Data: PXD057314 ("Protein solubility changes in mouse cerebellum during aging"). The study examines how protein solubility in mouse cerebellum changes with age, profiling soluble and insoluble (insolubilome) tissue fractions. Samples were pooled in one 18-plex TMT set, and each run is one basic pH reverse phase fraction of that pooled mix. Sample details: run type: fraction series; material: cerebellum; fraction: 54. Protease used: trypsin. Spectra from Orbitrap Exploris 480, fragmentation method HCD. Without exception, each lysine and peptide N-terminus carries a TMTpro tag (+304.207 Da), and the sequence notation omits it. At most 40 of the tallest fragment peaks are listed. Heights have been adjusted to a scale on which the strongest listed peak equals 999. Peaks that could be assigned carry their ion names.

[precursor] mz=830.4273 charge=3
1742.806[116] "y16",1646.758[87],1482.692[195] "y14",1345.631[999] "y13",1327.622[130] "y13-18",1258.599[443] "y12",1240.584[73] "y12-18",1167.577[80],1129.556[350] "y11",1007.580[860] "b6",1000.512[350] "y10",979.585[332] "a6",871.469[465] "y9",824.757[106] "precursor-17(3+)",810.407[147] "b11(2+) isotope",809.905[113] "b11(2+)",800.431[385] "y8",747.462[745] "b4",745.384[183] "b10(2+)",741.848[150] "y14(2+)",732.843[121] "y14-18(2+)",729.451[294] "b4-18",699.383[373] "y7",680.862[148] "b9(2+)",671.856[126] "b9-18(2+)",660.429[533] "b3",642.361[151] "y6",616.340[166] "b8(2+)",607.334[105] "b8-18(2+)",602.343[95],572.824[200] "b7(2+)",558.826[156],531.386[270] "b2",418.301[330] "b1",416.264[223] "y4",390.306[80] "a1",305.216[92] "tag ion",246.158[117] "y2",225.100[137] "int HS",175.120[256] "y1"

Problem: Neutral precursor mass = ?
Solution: 2488.260 Da = 3 × (m/z − 1.00728).

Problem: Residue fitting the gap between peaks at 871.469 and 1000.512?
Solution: The separation is 129.043, consistent with glutamate (E) at residue mass 129.043.

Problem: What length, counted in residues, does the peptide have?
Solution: The peptide is 20 residues long.

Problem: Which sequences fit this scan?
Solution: LLESPYHSEEEATGPEAVAR
ID confidence: 99%
Other contenders: none

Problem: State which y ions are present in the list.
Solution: y1, y2, y4, y6, y7, y8, y9, y10, y11, y12, y13, y14 and y16.

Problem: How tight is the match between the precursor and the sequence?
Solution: The mass error is +7.8 ppm, as the calculated m/z is 830.4208.